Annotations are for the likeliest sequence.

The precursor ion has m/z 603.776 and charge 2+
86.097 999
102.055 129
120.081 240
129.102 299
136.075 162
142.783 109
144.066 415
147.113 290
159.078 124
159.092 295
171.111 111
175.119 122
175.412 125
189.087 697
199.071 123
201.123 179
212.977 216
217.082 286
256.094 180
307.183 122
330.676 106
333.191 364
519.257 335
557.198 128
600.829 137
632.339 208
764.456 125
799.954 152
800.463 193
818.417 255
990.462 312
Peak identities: 147.113 = y1+, 333.191 = y2+, 519.257 = y4+, 632.339 = y5+, 818.417 = y6+, 990.462 = y8+, 217.082 = b2+, 129.102 = y1-H2O+, 199.071 = b2-H2O+, 256.094 = b3-H2O+, 557.198 = b5-H2O+, 189.087 = a2+, 159.078 = internal-TG, 171.111 = internal-LG, 86.097 = imm(L/I), 102.055 = imm(E), 159.092 = imm(W)
Proposed peptides:
- DTGDWLGEWK (prob. 0.99)
Modified residues: none; Chemical formula: C55H75N13O18; Matched intensity: 68%; Bonds covered: 6 of 9; Protein match: NHL repeat-containing protein 3 (NHLRC3, A0A3Q1LRT0); Location: 245-254; Measured neutral mass: 1205.537 Da

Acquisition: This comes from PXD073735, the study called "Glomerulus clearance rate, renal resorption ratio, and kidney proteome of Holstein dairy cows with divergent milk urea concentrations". Source organism: Bos taurus. Sample conditions: strain: German Holstein; material: kidney cortex and medulla; medium: total mixed ration, 15% crude protein. The protease here was trypsin. The peptides were measured on Q Exactive HF.